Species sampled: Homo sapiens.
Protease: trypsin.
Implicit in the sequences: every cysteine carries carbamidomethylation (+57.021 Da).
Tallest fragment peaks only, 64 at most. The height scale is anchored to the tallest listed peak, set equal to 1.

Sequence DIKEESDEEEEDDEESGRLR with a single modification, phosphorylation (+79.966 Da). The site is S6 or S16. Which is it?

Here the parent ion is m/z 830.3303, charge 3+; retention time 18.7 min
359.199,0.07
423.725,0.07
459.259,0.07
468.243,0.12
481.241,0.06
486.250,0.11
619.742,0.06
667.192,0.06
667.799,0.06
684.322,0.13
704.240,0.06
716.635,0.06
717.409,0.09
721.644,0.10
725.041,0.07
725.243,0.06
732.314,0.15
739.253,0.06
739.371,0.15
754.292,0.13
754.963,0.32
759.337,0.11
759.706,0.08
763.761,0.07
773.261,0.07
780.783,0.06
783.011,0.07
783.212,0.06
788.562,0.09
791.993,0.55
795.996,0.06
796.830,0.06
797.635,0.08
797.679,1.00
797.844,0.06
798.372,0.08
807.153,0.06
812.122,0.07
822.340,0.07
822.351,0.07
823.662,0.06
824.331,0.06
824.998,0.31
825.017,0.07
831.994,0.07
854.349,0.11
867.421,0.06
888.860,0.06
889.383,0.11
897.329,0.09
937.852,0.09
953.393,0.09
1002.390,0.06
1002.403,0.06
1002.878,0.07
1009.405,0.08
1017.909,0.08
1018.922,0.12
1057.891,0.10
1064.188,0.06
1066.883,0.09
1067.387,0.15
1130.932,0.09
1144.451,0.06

Position of the modification: S6. Written out: DIKEES(ph)DEEEEDDEESGRLR. The observation of y(12)++ at 732.314, y(14)++ at 854.349 and b(7) at 897.329 is consistent with S6 and inconsistent with S16.

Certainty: confident
Matched peaks: y(6)++ = 359.199; y(7)++ = 423.725; b(4)-H2O = 468.243; y(8)++ = 481.241; b(4) = 486.250; y(11)++ = 667.799; b(6)-H3PO4 = 684.322; y(6) = 717.409; y(12)++ = 732.314; y(18)+++ = 754.292; y(19)+++ = 791.993; y(13)++ = 796.830; prec-H3PO4+++ = 797.679; prec-H2O+++ = 824.331; y(14)++ = 854.349; y(15)-H3PO4++ = 888.860; b(7) = 897.329; y(15)++ = 937.852; y(16)-H3PO4++ = 953.393; y(16)++ = 1002.390; y(17)-H3PO4++ = 1017.909; y(17)-H2O++ = 1057.891; y(17)++ = 1066.883; y(17)++ 13C = 1067.387; y(18)++ = 1130.932